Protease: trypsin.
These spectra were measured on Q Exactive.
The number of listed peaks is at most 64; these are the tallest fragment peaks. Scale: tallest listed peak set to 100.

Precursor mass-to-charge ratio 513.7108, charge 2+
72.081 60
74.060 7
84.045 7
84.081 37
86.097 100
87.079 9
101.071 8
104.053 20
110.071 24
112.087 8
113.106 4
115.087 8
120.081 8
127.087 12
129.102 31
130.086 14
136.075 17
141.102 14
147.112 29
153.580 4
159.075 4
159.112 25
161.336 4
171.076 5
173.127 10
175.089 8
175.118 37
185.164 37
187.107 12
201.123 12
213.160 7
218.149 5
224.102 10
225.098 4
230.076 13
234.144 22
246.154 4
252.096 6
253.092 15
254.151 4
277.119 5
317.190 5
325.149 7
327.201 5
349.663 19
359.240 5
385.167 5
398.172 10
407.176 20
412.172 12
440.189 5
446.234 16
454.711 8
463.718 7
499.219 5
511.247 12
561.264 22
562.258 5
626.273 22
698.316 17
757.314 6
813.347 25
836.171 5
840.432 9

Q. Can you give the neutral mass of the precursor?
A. Using (m/z − 1.00728) × 2, the mass is 1025.407 Da.

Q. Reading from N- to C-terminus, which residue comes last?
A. It is lysine (K).

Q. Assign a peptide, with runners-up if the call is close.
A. (pyro)-QSAMDNYSK
Confidence: 99%
Lower-ranked matches: -

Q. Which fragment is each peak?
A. 147.112 = y1, 234.144 = y2, 511.247 = y4, 626.273 = y5, 757.314 = y6, 129.102 = y1-H2O, 130.086 = y1-NH3, 252.096 = b3-H2O, 84.045 = a1, 171.076 = a2, 84.081 = K-NH3 immonium, 101.071 = Q immonium, 104.053 = M immonium, 136.075 = Y immonium

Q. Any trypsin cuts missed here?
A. No, none.

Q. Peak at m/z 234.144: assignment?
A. The identity of the m/z 234.144 peak is y2: the last 2 residues (SK), charge 1+.

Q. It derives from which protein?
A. Uncharacterized protein (NITMOv2_4861, A0A0K2GK44), residues 317 to 325.